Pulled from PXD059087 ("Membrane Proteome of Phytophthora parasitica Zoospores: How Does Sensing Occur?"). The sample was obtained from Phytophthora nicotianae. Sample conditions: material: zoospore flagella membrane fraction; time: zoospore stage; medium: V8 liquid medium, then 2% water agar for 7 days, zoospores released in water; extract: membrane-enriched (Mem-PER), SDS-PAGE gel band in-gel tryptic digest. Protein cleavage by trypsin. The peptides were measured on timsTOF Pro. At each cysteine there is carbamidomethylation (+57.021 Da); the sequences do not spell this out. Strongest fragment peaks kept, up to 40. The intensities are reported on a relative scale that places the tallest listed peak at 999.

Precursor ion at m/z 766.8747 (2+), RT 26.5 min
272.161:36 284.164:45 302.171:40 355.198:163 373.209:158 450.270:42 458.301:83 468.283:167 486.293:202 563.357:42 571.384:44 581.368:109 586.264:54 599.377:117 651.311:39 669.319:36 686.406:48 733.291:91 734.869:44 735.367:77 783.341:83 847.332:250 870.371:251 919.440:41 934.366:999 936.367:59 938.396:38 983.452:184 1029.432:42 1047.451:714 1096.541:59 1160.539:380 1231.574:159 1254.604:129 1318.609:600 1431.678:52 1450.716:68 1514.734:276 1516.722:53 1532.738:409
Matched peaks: 733.291 -> y5, 847.332 -> y6 +N, 934.366 -> y7 +S, 1047.451 -> y8 +L, 1160.539 -> y9 +L, 1231.574 -> y10 +A, 1318.609 -> y11 +S, 1431.678 -> y12 +L, 302.171 -> b3 +TLS, 373.209 -> b4 +A, 486.293 -> b5 +L, 599.377 -> b6 +L, 686.406 -> b7 +S, 783.341 -> y6-CH4SO, 870.371 -> y7-CH4SO, 983.452 -> y8-CH4SO, 1029.432 -> y8-H2O, 1096.541 -> y9-CH4SO, 1254.604 -> y11-CH4SO, 284.164 -> b3-H2O, 355.198 -> b4-H2O, 468.283 -> b5-H2O, 581.368 -> b6-H2O, 458.301 -> a5, 571.384 -> a6, 734.869 -> precursor-CH4SO++, 1532.738 -> precursor, 272.161 -> int. LSA, 735.367 -> precursor-CH4SO++ 13C
Match: TLSALLSNM(ox)M(ox)YEK, probability 99%
Calculated mass: 1531.7262 Da | Explained intensity: 88% | Bond coverage: 8 of 12 | Neutral mass: 1531.735 Da